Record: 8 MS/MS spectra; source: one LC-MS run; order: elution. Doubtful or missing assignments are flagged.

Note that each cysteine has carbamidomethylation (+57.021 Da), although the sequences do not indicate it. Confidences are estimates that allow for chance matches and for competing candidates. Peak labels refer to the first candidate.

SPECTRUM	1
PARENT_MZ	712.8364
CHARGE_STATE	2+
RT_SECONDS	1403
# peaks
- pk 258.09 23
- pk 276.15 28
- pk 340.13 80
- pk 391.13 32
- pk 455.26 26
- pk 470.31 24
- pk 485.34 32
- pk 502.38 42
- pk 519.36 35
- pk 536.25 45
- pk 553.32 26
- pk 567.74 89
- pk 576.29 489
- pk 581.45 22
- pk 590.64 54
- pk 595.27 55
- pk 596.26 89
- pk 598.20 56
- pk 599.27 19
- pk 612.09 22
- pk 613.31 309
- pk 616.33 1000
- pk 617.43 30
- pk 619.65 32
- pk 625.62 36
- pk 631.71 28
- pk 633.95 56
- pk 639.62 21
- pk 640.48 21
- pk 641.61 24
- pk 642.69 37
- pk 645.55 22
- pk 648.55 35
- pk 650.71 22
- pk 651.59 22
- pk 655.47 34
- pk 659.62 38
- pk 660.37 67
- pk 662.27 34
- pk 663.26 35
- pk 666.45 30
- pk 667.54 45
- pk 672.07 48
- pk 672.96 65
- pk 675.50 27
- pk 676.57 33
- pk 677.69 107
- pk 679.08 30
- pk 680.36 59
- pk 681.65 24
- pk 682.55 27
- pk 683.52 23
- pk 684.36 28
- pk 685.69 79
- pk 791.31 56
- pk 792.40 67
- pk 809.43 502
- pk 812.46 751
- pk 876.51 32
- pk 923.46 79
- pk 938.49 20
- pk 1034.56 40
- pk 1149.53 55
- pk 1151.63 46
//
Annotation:
276.15 y2 +T(+27.99)K
391.13 y3 +D
519.36 y4 +Q
616.33 y5 +P
812.46 y7 +PV
1151.63 y10 +PNQ
576.29 y10++
485.34 b5
613.31 b6 +Q
809.43 b8 +PV
1034.56 b10 +PQ
1149.53 b11 +D
923.46 y8-NH3
595.27 b6-H2O
596.26 b6-NH3
791.31 b8-H2O
792.40 b8-NH3
567.74 y10-H2O++ or y10-NH3++
617.43 y5 13C
Proposed sequence: TGDPNQPVPQDT(+27.99)K - 85%
Precursor mass error: +0.2 ppm

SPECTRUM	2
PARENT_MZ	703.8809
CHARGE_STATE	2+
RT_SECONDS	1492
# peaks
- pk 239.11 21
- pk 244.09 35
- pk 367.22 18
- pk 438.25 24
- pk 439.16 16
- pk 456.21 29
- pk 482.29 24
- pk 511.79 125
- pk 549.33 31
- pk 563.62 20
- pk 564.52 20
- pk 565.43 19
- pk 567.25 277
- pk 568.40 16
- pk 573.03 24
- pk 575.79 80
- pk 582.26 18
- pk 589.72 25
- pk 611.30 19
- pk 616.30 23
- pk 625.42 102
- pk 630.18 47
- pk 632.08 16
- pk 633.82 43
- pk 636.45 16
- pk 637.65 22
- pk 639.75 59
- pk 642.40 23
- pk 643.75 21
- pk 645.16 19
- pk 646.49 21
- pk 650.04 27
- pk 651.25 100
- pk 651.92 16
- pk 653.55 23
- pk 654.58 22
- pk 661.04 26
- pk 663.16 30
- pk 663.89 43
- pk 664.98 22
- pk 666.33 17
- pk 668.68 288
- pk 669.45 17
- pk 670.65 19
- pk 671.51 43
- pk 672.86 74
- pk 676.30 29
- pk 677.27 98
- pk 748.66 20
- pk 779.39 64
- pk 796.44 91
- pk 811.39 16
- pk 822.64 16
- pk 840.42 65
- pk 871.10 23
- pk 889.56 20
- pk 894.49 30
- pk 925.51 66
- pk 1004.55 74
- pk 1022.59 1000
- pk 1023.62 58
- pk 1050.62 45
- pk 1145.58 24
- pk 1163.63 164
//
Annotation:
244.09 y2 +PK
567.25 y5 +PPE
796.44 y7 +TK
925.51 y8 +E
1022.59 y9 +P
511.79 y9++
575.79 y10++ +K
625.42 y11++ +V
482.29 b4
840.42 b7 +ETK
1163.63 b10 +PPE
549.33 y5-H2O
677.27 y6-H2O
779.39 y7-NH3
1004.55 y9-H2O
239.11 b2-H2O
1145.58 b10-H2O
568.40 y5 13C
1023.62 y9 13C
Proposed sequence: (+27.99)-EVKPETKPPEPK - 85%
Precursor mass error: +1.4 ppm
Protein: Gamma-aminobutyric acid receptor subunit alpha-1 (Gabra1, P62812)
Location: 398-409
Protein's organism: Mus musculus

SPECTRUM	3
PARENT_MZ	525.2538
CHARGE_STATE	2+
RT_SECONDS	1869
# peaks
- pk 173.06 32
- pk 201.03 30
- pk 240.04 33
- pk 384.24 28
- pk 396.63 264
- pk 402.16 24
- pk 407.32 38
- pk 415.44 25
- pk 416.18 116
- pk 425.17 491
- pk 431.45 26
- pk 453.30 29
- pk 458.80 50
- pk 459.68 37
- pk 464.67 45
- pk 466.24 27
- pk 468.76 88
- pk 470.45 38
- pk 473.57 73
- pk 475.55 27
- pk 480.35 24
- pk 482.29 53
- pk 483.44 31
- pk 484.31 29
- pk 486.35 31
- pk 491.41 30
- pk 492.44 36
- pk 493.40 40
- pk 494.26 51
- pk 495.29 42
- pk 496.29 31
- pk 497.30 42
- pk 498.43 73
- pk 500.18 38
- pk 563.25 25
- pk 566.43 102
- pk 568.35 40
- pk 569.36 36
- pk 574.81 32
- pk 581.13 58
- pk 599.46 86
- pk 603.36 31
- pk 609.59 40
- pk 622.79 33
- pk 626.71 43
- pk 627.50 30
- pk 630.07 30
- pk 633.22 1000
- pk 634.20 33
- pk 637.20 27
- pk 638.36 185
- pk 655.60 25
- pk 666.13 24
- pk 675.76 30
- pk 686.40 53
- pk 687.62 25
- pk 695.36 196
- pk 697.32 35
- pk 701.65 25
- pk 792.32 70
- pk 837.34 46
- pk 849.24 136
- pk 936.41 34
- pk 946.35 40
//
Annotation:
466.24 y4
581.13 y5 +S(+27.99)
638.36 y6 +G
695.36 y7 +G
792.32 y8 +P
396.63 y8++
849.24 y9 +G
425.17 y9++
936.41 y10 +S
468.76 y10++
201.03 b2 +LS
563.25 y5-H2O
416.18 y9-H2O++
240.04 b3-H2O
173.06 a2
Proposed sequence: LSGPGGS(+27.99)GSFR - 55% / LSGPGGSGS(+27.99)FR - 30%
The site of the modification is ambiguous.

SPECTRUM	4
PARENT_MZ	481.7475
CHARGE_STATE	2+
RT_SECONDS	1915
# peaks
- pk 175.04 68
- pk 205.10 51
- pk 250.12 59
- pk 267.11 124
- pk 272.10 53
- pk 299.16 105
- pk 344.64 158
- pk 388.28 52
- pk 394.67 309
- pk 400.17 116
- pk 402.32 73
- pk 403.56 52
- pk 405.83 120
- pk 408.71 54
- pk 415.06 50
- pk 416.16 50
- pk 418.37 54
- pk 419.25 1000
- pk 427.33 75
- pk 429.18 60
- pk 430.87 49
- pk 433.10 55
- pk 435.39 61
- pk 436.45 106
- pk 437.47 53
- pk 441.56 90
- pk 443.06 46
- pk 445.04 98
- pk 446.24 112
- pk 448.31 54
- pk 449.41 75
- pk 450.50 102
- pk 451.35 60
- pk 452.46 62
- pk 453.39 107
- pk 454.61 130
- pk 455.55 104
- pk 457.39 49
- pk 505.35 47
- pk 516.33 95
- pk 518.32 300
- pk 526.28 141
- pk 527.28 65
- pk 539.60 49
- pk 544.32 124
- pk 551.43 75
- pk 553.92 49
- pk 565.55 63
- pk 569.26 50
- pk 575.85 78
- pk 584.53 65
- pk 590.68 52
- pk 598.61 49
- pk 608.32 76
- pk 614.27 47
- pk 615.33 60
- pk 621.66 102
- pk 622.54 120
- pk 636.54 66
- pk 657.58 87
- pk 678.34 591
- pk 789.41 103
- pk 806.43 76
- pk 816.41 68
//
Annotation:
175.04 y1 +R
419.25 y3 +PF
518.32 y4 +V
678.34 y5 +C
806.43 y6 +Q
544.32 b4
394.67 b6++ +PF
789.41 y6-NH3
267.11 b2-H2O
526.28 b4-H2O
Proposed sequence: (+27.99)-KQCVPFR - 70% / K(+27.99)QCVPFR - 20%
The site of the modification is ambiguous.

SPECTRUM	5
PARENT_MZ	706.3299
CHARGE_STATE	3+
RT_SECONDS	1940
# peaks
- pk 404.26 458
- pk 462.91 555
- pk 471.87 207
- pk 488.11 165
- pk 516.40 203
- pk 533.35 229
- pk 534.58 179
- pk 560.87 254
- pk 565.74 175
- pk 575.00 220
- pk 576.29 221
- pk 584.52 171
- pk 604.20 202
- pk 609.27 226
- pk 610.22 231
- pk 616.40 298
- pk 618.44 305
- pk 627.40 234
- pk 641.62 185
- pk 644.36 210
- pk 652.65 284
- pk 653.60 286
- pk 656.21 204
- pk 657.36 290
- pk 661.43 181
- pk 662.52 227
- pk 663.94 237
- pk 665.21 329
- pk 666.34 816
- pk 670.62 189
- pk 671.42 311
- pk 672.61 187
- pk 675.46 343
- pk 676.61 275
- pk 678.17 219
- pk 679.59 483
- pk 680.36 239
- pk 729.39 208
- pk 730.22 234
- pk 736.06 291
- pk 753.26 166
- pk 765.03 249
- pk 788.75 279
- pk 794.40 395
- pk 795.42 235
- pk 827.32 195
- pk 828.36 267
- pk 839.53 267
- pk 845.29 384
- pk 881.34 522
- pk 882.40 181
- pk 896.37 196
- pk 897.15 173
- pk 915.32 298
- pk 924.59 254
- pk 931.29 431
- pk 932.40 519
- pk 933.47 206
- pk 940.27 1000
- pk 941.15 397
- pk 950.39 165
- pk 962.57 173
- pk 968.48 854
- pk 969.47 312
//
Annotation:
404.26 y3 +PCK
533.35 y4 +E
794.40 y6 +TC
881.34 y7 +S
968.48 y8 +S
675.46 b6
962.57 b9 +ESA
575.00 b11++ +SV
618.44 b12++ +S
950.39 y8-H2O
795.42 y6 13C
882.40 y7 13C
969.47 y8 13C
Proposed sequence: VKNIGYESASVSSTCEPCK picked at isotope +1 - 90%
Protein: Pericentriolar material 1 protein (Pcm1, Q9R0L6)
Location: 1308-1326
Protein's organism: Mus musculus

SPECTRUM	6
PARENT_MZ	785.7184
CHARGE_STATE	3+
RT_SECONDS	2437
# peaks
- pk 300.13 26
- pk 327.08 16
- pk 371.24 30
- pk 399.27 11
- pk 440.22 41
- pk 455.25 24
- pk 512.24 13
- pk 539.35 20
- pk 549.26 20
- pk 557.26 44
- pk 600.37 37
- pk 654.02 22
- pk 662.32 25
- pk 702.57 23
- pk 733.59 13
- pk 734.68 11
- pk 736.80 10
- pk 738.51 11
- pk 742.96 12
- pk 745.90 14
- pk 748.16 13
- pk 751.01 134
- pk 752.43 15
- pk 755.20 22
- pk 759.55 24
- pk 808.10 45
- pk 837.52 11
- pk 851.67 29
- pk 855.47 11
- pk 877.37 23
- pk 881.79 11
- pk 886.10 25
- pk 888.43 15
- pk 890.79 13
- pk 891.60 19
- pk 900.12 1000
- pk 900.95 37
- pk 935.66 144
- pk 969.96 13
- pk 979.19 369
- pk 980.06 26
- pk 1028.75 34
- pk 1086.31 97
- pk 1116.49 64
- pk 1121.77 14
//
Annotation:
600.37 y6
654.02 y12++
702.57 y13++ +P
751.01 y14++ +P
808.10 y16++ +GG
851.67 y17++ +S
900.12 y18++ +P
935.66 y19++ +A
979.19 y20++ +S
1028.75 y21++ +V
1086.31 y22++ +D
300.13 b3 +LAD
557.26 b6 +VSA
Proposed sequence: LADVSAPSGGPPPPHS(+27.99)PYSGPPSR - 10% / LADVSAPSGGPPPPHSPYS(+27.99)GPPSR - 10% / LADVSAPSGGPPPPHSPYSGPPS(+27.99)R - 10%
The site of the modification is ambiguous.

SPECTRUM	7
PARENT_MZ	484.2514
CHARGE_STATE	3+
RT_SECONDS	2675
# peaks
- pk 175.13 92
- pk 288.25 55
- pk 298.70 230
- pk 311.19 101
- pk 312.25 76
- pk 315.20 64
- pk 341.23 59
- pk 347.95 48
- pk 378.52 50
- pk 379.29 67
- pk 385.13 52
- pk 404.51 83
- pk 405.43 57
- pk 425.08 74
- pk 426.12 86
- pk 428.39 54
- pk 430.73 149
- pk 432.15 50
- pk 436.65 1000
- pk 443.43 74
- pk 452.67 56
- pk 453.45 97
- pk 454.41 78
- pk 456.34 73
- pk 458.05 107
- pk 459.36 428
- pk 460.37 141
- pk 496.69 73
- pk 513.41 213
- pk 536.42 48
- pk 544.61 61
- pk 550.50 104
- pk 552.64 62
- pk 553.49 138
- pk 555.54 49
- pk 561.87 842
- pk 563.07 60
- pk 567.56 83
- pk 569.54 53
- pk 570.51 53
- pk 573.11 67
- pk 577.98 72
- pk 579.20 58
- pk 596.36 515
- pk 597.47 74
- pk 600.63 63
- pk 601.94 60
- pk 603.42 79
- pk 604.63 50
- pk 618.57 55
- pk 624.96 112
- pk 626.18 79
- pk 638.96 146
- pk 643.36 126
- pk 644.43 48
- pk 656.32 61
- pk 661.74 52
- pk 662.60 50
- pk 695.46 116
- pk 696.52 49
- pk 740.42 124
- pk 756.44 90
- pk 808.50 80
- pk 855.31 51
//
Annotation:
175.13 y1 +R
459.36 y3 +FH
596.36 y4 +H
298.70 y4++
695.46 y5 +V
808.50 y6 +I
561.87 y8++ +WQ
436.65 y10+++ +GK
643.36 b5
756.44 b6 +I
428.39 b7++ +V
638.96 b10++ +HFH
311.19 b3-H2O
460.37 y3 13C
597.47 y4 13C
644.43 b5 13C
696.52 y5 13C
Proposed sequence: (+27.99)-DGKWQIVHFHR - 65% / DGK(+27.99)WQIVHFHR - 10%
The site of the modification is ambiguous.

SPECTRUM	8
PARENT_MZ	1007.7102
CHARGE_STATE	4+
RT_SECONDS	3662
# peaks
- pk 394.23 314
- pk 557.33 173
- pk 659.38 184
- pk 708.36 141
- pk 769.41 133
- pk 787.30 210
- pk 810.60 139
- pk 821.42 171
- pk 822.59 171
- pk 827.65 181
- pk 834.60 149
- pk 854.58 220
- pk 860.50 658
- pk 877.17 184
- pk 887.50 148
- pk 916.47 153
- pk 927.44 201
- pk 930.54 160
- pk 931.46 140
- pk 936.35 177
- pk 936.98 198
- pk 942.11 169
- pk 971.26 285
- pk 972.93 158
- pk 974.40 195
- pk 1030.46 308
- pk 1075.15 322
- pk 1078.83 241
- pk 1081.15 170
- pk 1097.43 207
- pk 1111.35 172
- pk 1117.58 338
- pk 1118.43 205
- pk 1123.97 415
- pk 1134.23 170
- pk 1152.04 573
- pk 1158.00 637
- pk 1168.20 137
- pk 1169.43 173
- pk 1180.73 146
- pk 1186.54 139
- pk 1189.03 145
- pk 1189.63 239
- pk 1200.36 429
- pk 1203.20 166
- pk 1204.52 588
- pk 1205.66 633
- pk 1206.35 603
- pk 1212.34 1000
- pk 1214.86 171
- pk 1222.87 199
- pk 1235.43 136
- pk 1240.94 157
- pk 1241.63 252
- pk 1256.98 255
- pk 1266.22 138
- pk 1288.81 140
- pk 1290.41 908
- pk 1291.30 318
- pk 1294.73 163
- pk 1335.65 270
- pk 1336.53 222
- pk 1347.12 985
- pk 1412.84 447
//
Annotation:
394.23 y3 +SCK
557.33 y4 +Y
787.30 y6 +ET
1030.46 y8 +DQ
1117.58 y9 +S
1204.52 y10 +S
1335.65 y11 +M
1078.83 y19++
1189.03 b22++
1290.41 b24++ +SD
860.50 b24+++
1347.12 b25++ +I
942.11 b26+++ +M
1081.15 b30+++
769.41 y6-H2O
1186.54 y10-H2O
810.60 b7 or y22+++
1118.43 y9 13C
1336.53 y11 13C
Proposed sequence: IRQPSIDLTDDDQTSSVPHSAISDIMSSDQETYSCK picked at isotope +1 - 40% / IRQPSIDLTDDDQ(+0.98)TSSVPHSAISDIMSSDQETYSCK - 30% / IRQ(+0.98)PSIDLTDDDQTSSVPHSAISDIMSSDQETYSCK - 10%

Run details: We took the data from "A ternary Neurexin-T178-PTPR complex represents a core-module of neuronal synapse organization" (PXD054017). Organisms in this study: Mus musculus and Rattus norvegicus. Conditions of this sample: material: brain membrane fraction; treatment: affinity purification with anti-GBRG2; method: Orbitrap Elite, CID top10. Enzyme used for proteolysis: trypsin. The fragment scans are low resolution (about ±0.5 m/z).